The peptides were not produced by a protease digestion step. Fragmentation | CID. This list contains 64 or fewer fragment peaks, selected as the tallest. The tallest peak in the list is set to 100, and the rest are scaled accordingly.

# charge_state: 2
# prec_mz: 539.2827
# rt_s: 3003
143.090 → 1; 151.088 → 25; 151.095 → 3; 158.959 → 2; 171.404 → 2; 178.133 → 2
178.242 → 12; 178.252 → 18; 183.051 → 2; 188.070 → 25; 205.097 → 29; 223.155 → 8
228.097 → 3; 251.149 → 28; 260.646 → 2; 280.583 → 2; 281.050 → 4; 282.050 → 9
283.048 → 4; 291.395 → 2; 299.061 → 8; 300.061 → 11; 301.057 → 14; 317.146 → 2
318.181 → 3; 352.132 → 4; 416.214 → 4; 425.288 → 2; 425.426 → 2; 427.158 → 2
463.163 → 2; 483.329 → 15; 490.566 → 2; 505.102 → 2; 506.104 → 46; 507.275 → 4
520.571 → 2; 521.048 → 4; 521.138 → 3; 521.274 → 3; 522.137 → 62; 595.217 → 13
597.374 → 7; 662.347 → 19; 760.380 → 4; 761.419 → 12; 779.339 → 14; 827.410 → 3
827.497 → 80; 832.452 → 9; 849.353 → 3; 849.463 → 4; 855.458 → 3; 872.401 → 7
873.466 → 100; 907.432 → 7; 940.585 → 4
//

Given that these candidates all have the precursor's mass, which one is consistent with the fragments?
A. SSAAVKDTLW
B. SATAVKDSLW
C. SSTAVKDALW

The answer is A, SSAAVKDTLW. Ion types: b and y; matched: 9 for A, 4 for B and 4 for C.

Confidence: very strong
Assigned peaks:
y1 205.097
b3-18 228.097
b4 317.146
y2 318.181
b5 416.214
y5 662.347
b8 760.380
y6 761.419
y7 832.452
b9-18 855.458
b9 873.466
Likely also present: AVKALNEM[Oxidation]W, 2+, precursor 539.27. Ions: y2 352.132, b5 483.329, y4 595.217, b6 597.374, y6 779.339, y7 907.432